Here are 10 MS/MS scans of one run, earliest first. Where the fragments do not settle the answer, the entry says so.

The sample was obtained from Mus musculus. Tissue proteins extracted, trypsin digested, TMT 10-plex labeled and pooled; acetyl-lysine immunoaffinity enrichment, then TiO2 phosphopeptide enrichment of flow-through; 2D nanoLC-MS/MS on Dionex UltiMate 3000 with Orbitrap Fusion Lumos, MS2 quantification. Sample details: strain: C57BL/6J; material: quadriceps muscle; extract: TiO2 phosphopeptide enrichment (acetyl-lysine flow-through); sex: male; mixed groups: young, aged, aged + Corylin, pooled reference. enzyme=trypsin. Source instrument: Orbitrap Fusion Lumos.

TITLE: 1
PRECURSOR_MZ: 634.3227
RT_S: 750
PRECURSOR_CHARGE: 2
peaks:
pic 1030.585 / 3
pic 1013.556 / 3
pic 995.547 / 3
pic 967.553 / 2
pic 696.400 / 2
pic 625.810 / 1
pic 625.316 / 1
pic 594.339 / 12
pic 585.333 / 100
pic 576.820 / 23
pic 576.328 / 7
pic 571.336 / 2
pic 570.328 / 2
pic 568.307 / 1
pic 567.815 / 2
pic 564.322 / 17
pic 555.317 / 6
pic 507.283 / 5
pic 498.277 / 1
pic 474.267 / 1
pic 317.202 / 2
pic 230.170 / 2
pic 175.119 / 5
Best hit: [TMT6plex]-SPRGS[Phospho]VAER [80%] or [TMT6plex]-S[Phospho]PRGSVAER [10%]
The peaks do not settle the modification site.
Protein: Striated muscle-specific serine/threonine-protein kinase (Speg, Q62407)
Location: 463-471
Organism: Mus musculus
Matched peaks, assuming the first: [(175.119, "y1"), (230.170, "intact tag"), (317.202, "b1"), (474.267, "y4"), (498.277, "b8-H3PO4++"), (585.333, "parent-H3PO4++"), (625.316, "parent-H2O++"), (625.810, "parent-NH3++"), (696.400, "b5-H3PO4"), (995.547, "b8-H3PO4")]

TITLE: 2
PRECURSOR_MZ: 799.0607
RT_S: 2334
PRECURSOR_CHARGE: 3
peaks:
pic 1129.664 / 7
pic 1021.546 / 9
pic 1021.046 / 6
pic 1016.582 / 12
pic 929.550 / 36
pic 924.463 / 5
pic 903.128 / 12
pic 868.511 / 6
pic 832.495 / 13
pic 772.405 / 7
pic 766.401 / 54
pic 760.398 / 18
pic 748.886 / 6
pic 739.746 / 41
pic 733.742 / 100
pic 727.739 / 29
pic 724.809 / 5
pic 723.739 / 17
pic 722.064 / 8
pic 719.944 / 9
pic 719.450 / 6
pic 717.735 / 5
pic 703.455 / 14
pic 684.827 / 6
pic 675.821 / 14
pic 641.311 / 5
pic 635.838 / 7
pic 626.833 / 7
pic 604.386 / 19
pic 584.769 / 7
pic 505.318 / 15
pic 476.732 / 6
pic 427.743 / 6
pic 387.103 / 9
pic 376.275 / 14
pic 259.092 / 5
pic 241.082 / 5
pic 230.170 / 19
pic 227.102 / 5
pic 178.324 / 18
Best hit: [TMT6plex]-S[Phospho]SRRSS[Phospho]SELSPEVVEK[TMT6plex] [25%] or [TMT6plex]-S[Phospho]S[Phospho]RRSSSELSPEVVEK[TMT6plex] [20%] or [TMT6plex]-S[Phospho]SRRS[Phospho]SSELSPEVVEK[TMT6plex] [20%] or [TMT6plex]-SS[Phospho]RRSS[Phospho]SELSPEVVEK[TMT6plex] [10%]
The peaks do not settle the modification site.
Matched peaks, assuming the first: [(230.170, "intact tag"), (376.275, "y1"), (476.732, "b6-H3PO4++"), (505.318, "y2"), (584.769, "b8-H3PO4++"), (604.386, "y3"), (641.311, "b9-H3PO4++"), (684.827, "b10-H3PO4++"), (703.455, "y4"), (724.809, "b10-H2O++"), (766.401, "parent-H3PO4+++"), (832.495, "y5"), (929.550, "y6"), (1016.582, "y7"), (1129.664, "y8")]

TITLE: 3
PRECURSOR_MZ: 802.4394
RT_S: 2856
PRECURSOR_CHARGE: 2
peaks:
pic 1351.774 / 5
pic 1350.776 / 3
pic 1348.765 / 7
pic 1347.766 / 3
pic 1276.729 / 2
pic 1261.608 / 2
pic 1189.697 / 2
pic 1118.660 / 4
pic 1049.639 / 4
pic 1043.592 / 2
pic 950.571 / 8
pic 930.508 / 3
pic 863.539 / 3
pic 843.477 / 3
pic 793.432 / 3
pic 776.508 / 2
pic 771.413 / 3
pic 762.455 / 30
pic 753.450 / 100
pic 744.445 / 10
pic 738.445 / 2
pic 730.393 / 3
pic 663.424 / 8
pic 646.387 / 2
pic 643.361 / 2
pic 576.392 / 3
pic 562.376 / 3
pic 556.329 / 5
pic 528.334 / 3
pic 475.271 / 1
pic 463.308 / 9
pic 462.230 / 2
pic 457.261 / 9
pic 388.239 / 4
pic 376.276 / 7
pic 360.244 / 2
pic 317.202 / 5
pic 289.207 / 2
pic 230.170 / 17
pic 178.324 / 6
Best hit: [TMT6plex]-SAS[Phospho]VSSISLSK[TMT6plex] [98%]
Matched peaks: [(230.170, "intact tag"), (289.207, "a1"), (317.202, "b1"), (360.244, "a2"), (376.276, "y1"), (388.239, "b2"), (457.261, "b3-H3PO4"), (463.308, "y2"), (556.329, "b4-H3PO4"), (576.392, "y3"), (643.361, "b5-H3PO4"), (663.424, "y4"), (730.393, "b6-H3PO4"), (753.450, "parent-H3PO4++"), (776.508, "y5"), (793.432, "parent-H2O++"), (843.477, "b7-H3PO4"), (863.539, "y6"), (930.508, "b8-H3PO4"), (950.571, "y7"), (1043.592, "b9-H3PO4"), (1049.639, "y8"), (1118.660, "y9-H3PO4"), (1189.697, "y10-H3PO4")]

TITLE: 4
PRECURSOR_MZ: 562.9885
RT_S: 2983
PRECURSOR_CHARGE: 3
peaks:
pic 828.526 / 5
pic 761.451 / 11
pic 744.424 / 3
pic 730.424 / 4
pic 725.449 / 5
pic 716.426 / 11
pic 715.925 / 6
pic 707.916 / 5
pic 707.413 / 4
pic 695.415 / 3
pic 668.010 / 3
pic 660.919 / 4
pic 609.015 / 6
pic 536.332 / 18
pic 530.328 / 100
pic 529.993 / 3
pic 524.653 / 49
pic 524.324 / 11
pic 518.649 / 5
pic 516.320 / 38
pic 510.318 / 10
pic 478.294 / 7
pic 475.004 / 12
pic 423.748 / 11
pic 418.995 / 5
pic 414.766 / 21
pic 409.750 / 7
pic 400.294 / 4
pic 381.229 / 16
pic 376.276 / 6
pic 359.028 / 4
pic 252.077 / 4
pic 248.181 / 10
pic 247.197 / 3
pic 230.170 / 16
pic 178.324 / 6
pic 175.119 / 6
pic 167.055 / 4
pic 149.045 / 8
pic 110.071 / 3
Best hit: [TMT6plex]-FRLDS[Phospho]LK[TMT6plex]NR [90%]
Protein: TBC1 domain family member 1 (Tbc1d1, Q60949)
Location: 485-493
Organism: Mus musculus
Matched peaks: [(175.119, "y1"), (230.170, "intact tag"), (381.229, "b4++"), (414.766, "y5-H3PO4++"), (516.320, "b2-NH3"), (530.328, "parent-H3PO4+++"), (744.424, "b4-NH3"), (761.451, "b4"), (828.526, "y5-H3PO4")]

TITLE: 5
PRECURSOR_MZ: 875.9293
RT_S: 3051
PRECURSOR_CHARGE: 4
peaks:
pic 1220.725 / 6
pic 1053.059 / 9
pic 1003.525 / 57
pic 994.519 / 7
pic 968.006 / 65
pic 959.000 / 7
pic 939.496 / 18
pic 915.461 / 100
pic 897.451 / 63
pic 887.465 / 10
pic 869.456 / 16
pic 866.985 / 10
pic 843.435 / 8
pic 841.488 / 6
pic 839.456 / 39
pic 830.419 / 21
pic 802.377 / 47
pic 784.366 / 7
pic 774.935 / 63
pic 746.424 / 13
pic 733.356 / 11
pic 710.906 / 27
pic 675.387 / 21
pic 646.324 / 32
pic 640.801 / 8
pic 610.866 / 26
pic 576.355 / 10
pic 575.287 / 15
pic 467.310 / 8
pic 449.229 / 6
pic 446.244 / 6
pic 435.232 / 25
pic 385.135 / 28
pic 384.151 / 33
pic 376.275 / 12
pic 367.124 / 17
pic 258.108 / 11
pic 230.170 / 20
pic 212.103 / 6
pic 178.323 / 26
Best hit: [TMT6plex]-SEEASS[Phospho]LPNGDVAGEAEGAAEGTEK[TMT6plex]AEK[TMT6plex] [90%] or [TMT6plex]-SEEAS[Phospho]SLPNGDVAGEAEGAAEGTEK[TMT6plex]AEK[TMT6plex] [5%]
The peaks do not settle the modification site.
Protein: SH3 domain-binding glutamic acid-rich protein (Sh3bgr, Q9WUZ7)
Location: 108-135
Organism: Mus musculus
Matched peaks, assuming the first: [(212.103, "int. PN"), (230.170, "intact tag"), (258.108, "int. AGE"), (376.275, "y1"), (384.151, "int. PNGD"), (446.244, "b2"), (467.310, "y4++"), (575.287, "b3"), (576.355, "y3"), (610.866, "y7++"), (646.324, "b4"), (675.387, "y8++"), (710.906, "y9++"), (733.356, "b5"), (746.424, "y10++"), (774.935, "y11++"), (802.377, "b6-H3PO4"), (839.456, "y12++"), (915.461, "b7-H3PO4"), (939.496, "y14++"), (959.000, "y15-H2O++"), (968.006, "y15++"), (994.519, "y16-H2O++"), (1003.525, "y16++"), (1053.059, "y17++"), (1220.725, "y7")]

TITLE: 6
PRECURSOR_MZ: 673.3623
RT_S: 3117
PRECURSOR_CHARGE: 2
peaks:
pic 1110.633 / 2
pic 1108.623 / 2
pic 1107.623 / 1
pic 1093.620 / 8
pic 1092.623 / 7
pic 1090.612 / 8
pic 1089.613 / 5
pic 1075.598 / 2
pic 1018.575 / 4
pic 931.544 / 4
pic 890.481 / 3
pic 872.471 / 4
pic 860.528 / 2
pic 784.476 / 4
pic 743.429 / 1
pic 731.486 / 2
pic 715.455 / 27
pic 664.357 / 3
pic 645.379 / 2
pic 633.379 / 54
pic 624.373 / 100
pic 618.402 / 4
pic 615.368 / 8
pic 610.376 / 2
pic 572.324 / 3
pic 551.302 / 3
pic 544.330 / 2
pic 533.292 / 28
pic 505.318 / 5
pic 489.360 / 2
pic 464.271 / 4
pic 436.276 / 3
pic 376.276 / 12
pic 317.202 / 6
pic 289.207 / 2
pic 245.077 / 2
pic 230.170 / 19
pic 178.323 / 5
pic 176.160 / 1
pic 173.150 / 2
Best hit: [TMT6plex]-SFS[Phospho]PLEK[TMT6plex] [99%]
Protein: Sarcalumenin (Srl, Q7TQ48)
Location: 157-163
Organism: Mus musculus
Matched peaks: [(230.170, "intact tag"), (289.207, "a1"), (317.202, "b1"), (376.276, "y1"), (436.276, "a2"), (464.271, "b2"), (505.318, "y2"), (533.292, "b3-H3PO4"), (618.402, "y3"), (624.373, "parent-H3PO4++"), (664.357, "parent-H2O++"), (715.455, "y4"), (743.429, "b5-H3PO4"), (784.476, "y5-H3PO4"), (872.471, "b6-H3PO4"), (931.544, "y6-H3PO4")]

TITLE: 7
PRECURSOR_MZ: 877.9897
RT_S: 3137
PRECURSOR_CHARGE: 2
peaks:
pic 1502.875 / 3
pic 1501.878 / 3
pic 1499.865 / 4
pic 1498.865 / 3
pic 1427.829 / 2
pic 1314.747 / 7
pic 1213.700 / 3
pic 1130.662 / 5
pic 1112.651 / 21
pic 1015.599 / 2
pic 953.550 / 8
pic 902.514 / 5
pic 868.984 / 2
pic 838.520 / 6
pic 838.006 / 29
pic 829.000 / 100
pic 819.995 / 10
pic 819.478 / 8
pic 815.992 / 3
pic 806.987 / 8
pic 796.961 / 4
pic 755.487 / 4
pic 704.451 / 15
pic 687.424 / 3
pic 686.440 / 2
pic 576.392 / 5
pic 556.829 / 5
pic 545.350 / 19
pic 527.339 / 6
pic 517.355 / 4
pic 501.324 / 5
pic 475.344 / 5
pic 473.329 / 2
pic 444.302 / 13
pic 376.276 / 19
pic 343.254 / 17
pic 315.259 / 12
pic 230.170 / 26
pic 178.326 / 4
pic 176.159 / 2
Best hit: [TMT6plex]-ITTPLT[Phospho]DQTVK[TMT6plex] [99%]
Protein: Myosin-binding protein C, slow-type (Mybpc1, A0A571BEN1)
Location: 422-432
Organism: Mus musculus
Matched peaks: [(230.170, "intact tag"), (315.259, "a1"), (343.254, "b1"), (376.276, "y1"), (444.302, "b2"), (475.344, "y2"), (517.355, "a3"), (527.339, "b3-H2O"), (545.350, "b3"), (556.829, "y8-H3PO4++"), (576.392, "y3"), (686.440, "y4-H2O"), (687.424, "y4-NH3"), (704.451, "y4"), (755.487, "b5"), (819.478, "y5"), (829.000, "parent-H3PO4++"), (838.520, "b6-H3PO4"), (868.984, "parent-H2O++"), (902.514, "y6-H3PO4"), (953.550, "b7-H3PO4"), (1015.599, "y7-H3PO4"), (1112.651, "y8-H3PO4"), (1213.700, "y9-H3PO4"), (1314.747, "y10-H3PO4")]

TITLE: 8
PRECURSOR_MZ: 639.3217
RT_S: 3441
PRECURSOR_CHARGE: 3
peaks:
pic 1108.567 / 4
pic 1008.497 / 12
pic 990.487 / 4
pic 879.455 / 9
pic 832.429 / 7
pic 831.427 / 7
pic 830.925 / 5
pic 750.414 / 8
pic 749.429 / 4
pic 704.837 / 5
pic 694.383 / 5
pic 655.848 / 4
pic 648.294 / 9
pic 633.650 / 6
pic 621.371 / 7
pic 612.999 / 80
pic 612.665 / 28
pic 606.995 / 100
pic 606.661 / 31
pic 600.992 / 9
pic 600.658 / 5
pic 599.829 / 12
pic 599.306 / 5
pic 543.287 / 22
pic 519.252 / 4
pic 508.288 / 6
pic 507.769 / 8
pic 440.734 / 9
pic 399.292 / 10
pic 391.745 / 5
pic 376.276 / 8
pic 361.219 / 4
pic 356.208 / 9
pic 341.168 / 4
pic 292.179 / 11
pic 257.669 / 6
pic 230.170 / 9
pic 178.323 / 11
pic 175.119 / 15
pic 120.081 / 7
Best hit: [TMT6plex]-QRS[Phospho]QVEEELFSVR [99%]
Protein: Plectin (Plec, Q9QXS1)
Location: 2367-2379
Organism: Mus musculus
Matched peaks: [(120.081, "imm F"), (175.119, "y1"), (230.170, "intact tag"), (257.669, "b2++"), (292.179, "b3-H3PO4++"), (341.168, "b3++"), (356.208, "b4-H3PO4++"), (361.219, "y3"), (508.288, "y4"), (519.252, "b6++"), (599.306, "b8-H3PO4++"), (606.661, "parent-H3PO4+++"), (621.371, "y5"), (633.650, "parent-NH3+++"), (648.294, "b8++"), (655.848, "b9-H3PO4++"), (704.837, "b9++"), (750.414, "y6"), (879.455, "y7"), (990.487, "y8-H2O"), (1008.497, "y8")]

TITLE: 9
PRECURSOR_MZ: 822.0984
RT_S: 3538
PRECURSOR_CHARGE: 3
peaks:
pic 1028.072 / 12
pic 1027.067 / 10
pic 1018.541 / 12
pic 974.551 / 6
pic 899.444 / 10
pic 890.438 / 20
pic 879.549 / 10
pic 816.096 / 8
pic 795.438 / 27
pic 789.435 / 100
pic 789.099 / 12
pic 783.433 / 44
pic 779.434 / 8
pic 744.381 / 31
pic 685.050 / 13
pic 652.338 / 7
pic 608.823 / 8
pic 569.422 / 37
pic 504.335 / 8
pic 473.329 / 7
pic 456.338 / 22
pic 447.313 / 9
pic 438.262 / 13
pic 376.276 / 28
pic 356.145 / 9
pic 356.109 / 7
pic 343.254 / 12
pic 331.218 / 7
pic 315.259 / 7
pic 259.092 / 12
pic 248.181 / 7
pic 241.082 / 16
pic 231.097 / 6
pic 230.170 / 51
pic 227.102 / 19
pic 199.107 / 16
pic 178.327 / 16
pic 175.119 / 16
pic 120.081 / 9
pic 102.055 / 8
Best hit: [TMT6plex]-LLLPGSS[Phospho]PSSPEDEVK[TMT6plex]DR [65%] or [TMT6plex]-LLLPGS[Phospho]SPSSPEDEVK[TMT6plex]DR [25%]
The peaks do not settle the modification site.
Protein: Protein furry homolog (Fry, E9Q8I9)
Location: 1374-1391
Organism: Mus musculus
Matched peaks, assuming the first: [(102.055, "imm E"), (175.119, "y1"), (199.107, "int. PE-CO"), (227.102, "int. PE"), (230.170, "intact tag"), (315.259, "a1"), (343.254, "b1"), (438.262, "y5++"), (456.338, "b2"), (569.422, "b3"), (608.823, "y8++"), (652.338, "y9++"), (744.381, "y11++"), (789.435, "parent-H3PO4+++"), (816.096, "parent-H2O+++"), (879.549, "b7-H3PO4"), (899.444, "y15-H3PO4++")]

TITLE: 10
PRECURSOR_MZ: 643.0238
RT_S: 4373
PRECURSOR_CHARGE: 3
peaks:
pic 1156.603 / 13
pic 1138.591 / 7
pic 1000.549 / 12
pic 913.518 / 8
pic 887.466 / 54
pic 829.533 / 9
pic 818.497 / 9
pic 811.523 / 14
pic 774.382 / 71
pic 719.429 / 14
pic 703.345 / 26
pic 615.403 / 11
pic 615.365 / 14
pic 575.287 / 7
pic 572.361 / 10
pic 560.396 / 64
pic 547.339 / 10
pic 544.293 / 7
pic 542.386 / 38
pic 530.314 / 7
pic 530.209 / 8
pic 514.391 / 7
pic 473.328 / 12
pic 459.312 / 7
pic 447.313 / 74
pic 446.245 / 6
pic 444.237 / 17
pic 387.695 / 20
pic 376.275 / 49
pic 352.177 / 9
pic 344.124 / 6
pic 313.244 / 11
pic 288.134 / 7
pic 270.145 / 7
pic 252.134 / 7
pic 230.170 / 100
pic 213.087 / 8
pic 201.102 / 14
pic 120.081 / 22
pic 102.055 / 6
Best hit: [TMT6plex]-TDEQALLSS[Phospho]ILAK[TMT6plex] [65%] or [TMT6plex]-TDEQALLS[Phospho]SILAK[TMT6plex] [30%]
The peaks do not settle the modification site.
Protein: Ragulator complex protein LAMTOR1 (Lamtor1, Q9CQ22)
Location: 48-60
Organism: Mus musculus
Matched peaks, assuming the first: [(102.055, "imm E"), (230.170, "intact tag"), (376.275, "y1"), (446.245, "b2"), (447.313, "y2"), (542.386, "y3-H2O"), (560.396, "y3"), (575.287, "b3"), (703.345, "b4"), (774.382, "b5"), (829.533, "y6-H3PO4"), (887.466, "b6"), (1000.549, "b7"), (1156.603, "b9-H3PO4")]